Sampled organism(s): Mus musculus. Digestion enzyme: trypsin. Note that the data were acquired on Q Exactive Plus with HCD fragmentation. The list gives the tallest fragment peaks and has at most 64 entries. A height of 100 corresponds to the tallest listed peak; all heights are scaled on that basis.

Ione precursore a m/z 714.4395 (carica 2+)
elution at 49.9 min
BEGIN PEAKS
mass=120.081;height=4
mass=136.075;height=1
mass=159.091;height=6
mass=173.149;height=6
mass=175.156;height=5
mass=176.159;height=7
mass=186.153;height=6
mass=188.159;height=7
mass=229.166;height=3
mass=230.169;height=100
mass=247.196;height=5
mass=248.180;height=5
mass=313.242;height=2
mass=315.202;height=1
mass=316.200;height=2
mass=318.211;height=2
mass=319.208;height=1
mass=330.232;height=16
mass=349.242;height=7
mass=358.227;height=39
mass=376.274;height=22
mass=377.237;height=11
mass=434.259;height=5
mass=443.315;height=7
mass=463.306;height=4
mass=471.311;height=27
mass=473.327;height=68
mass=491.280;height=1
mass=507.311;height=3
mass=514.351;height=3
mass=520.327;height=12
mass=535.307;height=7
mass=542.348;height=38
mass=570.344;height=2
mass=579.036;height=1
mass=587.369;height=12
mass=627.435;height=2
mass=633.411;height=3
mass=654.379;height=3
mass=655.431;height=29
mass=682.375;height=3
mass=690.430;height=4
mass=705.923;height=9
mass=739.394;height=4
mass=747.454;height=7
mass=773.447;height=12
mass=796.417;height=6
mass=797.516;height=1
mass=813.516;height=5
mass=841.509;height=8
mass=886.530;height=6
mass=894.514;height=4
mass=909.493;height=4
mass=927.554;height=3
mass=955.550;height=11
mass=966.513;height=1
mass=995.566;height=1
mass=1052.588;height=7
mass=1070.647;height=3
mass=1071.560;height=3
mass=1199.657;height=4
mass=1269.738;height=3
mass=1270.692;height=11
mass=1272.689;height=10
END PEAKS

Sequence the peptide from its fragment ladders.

Precursor m/z = 714.4395, charge = 2+, neutral mass = 1426.864 Da.

y ladder as read from the C-terminus, with water plus a proton (19.018) as the base:
y1 376.274: +357.256 = K(+229.16)
y2 473.327: +97.053 = P
y3 587.369: +114.042 = N
y4 773.447: +186.078 = W
y5 886.530: +113.083 = L/I
y7 1070.647: +184.117 = a gap, perhaps A + L/I
From the final y ion to the full peptide (MH+): 357.22 = Q with the terminal +229.16

b ions read from the N-terminal end; the starting point is a proton (1.007):
b1 358.227: +357.220 = Q with the terminal +229.16
b2 471.311: +113.084 = L/I
b3 542.348: +71.037 = A
b4 655.431: +113.083 = L/I
b5 841.509: +186.078 = W
b6 955.550: +114.041 = N
From the last b ion to the whole peptide (MH+, less water): 454.31 = a gap, perhaps K(+229.16) + P

Match = [TMT6plex]-QLALWNPK[TMT6plex], mass (calc.) = 1426.870 Da. These steps cannot tell L from I.

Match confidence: 99%
Interpreted peaks: immonium W (159.091), intact tag (230.169), a1 (330.232), b1 (358.227), y1 (376.274), a2 (443.315), b2 (471.311), y2 (473.327), a3 (514.351), b3 (542.348), y3-17 (570.344), y3 (587.369), a4 (627.435), b4 (655.431), prec-17^2+ (705.923), y4 (773.447), a5 (813.516), b5 (841.509), y5 (886.530), a6 (927.554), b6 (955.550), y7 (1070.647)